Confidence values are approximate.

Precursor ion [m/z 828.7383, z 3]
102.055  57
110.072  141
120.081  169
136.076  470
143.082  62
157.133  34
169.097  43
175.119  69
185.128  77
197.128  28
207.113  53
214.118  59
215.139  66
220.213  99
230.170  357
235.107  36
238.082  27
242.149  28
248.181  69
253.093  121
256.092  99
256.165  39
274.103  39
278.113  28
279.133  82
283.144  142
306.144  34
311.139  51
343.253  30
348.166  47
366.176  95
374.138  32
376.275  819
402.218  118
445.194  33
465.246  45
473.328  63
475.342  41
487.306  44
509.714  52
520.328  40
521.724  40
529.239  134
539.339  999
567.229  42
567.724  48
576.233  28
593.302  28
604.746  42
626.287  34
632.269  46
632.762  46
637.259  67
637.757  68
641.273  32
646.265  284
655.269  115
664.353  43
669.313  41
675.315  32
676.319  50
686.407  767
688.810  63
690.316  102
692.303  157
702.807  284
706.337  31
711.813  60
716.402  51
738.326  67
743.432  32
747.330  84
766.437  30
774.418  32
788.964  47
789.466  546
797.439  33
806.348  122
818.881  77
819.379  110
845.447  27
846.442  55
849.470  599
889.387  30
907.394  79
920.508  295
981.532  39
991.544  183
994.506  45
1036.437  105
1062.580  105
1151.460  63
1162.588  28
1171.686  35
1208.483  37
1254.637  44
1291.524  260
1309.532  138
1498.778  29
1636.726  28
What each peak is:
- y2, 539.339
- y1, 376.275
- y3, 686.407
- y4, 849.470
- imm. Y, 136.076
- whole tag, 230.170
- y5, 920.508
- b12-H2O^2, 702.807
- b11-H2O^2, 646.265
- b11-H2O, 1291.524
- y6, 991.544
- imm. F, 120.081
- b5, 692.303
- YF-CO internal, 283.144
- imm. H, 110.072
- b11, 1309.532
- b4, 529.239
- b6, 806.348
- b2, 253.093
- b11^2, 655.269
- y7, 1062.580
- b8, 1036.437
- DGT-H2O internal, 256.092
- b3, 366.176
- b13^2, 747.330
- b7, 907.394
- LA internal, 185.128
- b13-H2O^2, 738.326
- TL internal, 215.139
- b9, 1151.460
- AA internal, 143.082
- b12^2, 711.813
- AAA internal, 214.118
- imm. E, 102.055
- AY-CO internal, 207.113
- b8-H2O^2, 509.714
- YF internal, 311.139
- b9-NH3^2, 567.724
- b3-H2O, 348.166
- b10^2, 604.746
- b9-H2O^2, 567.229
- LAA internal, 256.165
- DGT internal, 274.103
- b10, 1208.483
- AY internal, 235.107
- AAY internal, 306.144
- LA-CO internal, 157.133
- b7-H2O^2, 445.194
- b7-H2O, 889.387
- b9^2, 576.233
- YN internal, 278.113
- TL-H2O internal, 197.128
Putative peptide: HDIYYNTEDGTLAAAYFYK[+229.1629] [99%]
Elemental formula: C113[13C]4H163N24[15N]O35; Calculated monoisotopic mass: 2483.1848 Da; Precursor error: +3.3 ppm; Matched intensity: 75%; Bond coverage: 17 of 18; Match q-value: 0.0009; Protein: Adenylate kinase (adk, A0A6P1ZIH6); Residues: 174-192; Measured neutral mass: 2483.193 Da; Residues whose order the peaks leave open: H1-D2

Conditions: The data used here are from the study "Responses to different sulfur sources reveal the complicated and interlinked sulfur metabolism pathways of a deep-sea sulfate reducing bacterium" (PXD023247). The sample analysed here came from Oceanidesulfovibrio marinus. Recorded for this sample: run type: fraction series; strain: CS1; material: cells. Peptides were generated by digestion with trypsin. Measured on Q Exactive Plus (HCD).